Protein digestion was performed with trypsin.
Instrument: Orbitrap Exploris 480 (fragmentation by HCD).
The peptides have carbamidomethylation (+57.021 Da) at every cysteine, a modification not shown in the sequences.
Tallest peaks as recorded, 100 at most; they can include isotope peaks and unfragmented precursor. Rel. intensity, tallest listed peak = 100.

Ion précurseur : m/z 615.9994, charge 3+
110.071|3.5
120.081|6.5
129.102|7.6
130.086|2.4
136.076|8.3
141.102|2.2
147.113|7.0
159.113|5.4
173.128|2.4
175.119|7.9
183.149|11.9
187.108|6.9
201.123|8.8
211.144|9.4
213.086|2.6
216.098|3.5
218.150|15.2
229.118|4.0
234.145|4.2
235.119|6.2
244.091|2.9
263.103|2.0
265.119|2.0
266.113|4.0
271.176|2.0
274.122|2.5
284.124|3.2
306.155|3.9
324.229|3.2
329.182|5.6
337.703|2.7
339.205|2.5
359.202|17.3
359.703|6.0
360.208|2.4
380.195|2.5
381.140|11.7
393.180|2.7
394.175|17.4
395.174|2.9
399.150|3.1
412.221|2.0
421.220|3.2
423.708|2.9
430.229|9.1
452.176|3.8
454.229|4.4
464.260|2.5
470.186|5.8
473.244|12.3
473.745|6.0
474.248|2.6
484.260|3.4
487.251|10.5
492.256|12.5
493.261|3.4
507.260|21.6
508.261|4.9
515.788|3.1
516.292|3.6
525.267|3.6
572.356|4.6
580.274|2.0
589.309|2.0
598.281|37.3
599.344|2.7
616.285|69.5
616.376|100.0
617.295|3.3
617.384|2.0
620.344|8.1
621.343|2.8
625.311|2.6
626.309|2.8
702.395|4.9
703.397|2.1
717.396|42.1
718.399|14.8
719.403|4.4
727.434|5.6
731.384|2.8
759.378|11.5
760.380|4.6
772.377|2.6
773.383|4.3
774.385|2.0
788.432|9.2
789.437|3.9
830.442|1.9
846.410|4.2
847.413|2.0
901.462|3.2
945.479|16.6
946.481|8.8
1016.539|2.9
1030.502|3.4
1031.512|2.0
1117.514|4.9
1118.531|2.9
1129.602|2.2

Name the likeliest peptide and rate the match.
1. VSPHAPLQDLAPIICSK [almost certain, 99%]

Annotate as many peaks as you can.
| m/z | ion |
|---|---|
| 147.11 | y1 |
| 234.15 | y2 |
| 394.18 | y3 |
| 507.26 | y4 |
| 620.34 | y5 |
| 717.40 | y6 |
| 359.20 | y6^2+ |
| 788.43 | y7 |
| 1016.54 | y9 |
| 187.11 | b2 |
| 421.22 | b4 |
| 492.26 | b5 |
| 589.31 | b6 |
| 702.40 | b7 |
| 945.48 | b9 |
| 473.24 | b9^2+ |
| 1129.60 | b11 |
| 129.10 | y1-H2O |
| 130.09 | y1-NH3 |
| 159.11 | a2 |
| 464.26 | a5 |
| 306.16 | internal PHA |
| 324.23 | internal PII |
| 339.21 | internal PLQ |
| 454.23 | internal PLQD |
| 484.26 | internal PIIC |
| 516.29 | internal PHAPL |
| 110.07 | imm H |
| 359.70 | y6^2+ isotope |
| 360.21 | y6^2+ 2nd isotope |
| 473.75 | b9^2+ isotope |
| 474.25 | b9^2+ 2nd isotope |
| 493.26 | b5 isotope |
| 508.26 | y4 isotope |
| 621.34 | y5 isotope |
| 703.40 | b7 isotope |
| 718.40 | y6 isotope |
| 719.40 | y6 2nd isotope |
| 789.44 | y7 isotope |
| 946.48 | b9 isotope |

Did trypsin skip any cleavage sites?
There are none.

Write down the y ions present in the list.
y1, y2, y3, y4, y5, y6, y7 and y9.

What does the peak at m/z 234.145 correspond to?
At m/z 234.145 the ion is y2, which denotes the last 2 residues (SK), charge 1+.